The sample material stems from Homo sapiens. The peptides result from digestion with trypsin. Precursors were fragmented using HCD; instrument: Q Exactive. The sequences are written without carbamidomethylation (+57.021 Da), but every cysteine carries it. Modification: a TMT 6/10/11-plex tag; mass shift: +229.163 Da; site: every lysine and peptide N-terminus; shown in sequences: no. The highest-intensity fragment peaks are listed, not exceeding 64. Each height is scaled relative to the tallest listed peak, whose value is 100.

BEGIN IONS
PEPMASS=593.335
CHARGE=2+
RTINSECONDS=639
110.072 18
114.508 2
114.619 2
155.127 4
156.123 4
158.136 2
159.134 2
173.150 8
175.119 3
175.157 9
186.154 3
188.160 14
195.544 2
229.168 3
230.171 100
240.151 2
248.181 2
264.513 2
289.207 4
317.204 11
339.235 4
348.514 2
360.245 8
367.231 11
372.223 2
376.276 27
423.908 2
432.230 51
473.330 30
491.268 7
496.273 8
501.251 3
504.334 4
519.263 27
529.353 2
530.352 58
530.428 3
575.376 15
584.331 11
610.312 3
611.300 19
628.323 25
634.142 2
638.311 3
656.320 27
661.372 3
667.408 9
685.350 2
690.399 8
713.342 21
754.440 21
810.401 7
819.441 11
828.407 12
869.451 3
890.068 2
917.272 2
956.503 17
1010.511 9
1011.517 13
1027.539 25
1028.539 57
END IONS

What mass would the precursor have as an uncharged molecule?
A neutral mass of 1184.655 Da follows from (m/z − 1.00728) × 2.

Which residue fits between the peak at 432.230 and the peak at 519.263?
A residue mass of 87.032, that of serine (S), matches the observed gap of 87.033.

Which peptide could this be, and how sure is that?
SDSHGPK
Posterior probability: 0.99

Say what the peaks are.
m/z 376.276: y(1)
m/z 473.330: y(2)
m/z 530.352: y(3)
m/z 667.408: y(4)
m/z 754.440: y(5)
m/z 317.204: b(1)
m/z 432.230: b(2)
m/z 519.263: b(3)
m/z 656.320: b(4)
m/z 713.342: b(5)
m/z 810.401: b(6)
m/z 501.251: b(3)-H2O
m/z 638.311: b(4)-H2O
m/z 289.207: a(1)
m/z 491.268: a(3)
m/z 628.323: a(4)
m/z 685.350: a(5)
m/z 584.331: precursor-H2O++
m/z 110.072: imm H
m/z 230.171: intact tag

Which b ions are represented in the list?
b1, b2, b3, b4, b5 and b6.